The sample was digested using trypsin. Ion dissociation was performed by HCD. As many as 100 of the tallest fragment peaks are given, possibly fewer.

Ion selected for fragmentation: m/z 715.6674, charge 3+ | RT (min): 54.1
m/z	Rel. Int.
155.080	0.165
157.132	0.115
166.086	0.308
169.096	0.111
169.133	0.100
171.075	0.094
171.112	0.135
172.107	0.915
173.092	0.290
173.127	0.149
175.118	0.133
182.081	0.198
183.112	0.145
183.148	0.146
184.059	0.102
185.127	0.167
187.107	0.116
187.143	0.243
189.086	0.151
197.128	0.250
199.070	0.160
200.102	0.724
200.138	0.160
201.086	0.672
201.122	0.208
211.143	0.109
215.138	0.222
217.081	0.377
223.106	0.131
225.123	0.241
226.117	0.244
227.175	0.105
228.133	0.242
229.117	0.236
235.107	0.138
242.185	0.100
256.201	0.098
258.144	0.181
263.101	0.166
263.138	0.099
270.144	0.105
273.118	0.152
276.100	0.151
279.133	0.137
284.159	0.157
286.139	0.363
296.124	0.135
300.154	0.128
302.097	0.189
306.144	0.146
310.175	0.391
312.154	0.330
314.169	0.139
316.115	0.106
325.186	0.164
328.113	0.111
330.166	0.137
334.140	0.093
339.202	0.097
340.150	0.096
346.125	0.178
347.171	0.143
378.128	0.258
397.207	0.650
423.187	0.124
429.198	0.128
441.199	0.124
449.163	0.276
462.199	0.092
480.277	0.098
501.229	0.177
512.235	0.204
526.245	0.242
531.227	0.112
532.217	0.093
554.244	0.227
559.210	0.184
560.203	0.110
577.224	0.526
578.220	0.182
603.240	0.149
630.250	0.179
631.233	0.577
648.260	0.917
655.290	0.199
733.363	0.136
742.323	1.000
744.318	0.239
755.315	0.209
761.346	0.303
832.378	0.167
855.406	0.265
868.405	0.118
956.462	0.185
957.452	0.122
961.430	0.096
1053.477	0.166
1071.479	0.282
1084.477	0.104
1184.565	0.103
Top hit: [+57.0215]-AAFDDAIAELDTLSEESYK (75%)
Measured neutral mass: 2143.980 Da
Marked peaks:
172.11 a2
200.10 b2
300.15 DAI internal
302.10 DDA internal
310.18 y2
312.15 LDT-H2O internal
314.17 IAE internal
328.11 SEE-H2O internal
330.17 LDT internal
334.14 AFD internal
346.13 SEE internal
347.17 b3
378.13 FDD internal
397.21 y3
429.20 AELD internal
449.16 AFDD internal
462.20 b4
526.25 y4
559.21 b5-H2O
577.22 b5
630.25 b6-H2O
648.26 b6
655.29 y5
742.32 y6
761.35 b7
832.38 b8
855.41 y7
956.46 y8
961.43 b9
1053.48 y9-H2O
1071.48 y9
1184.57 y10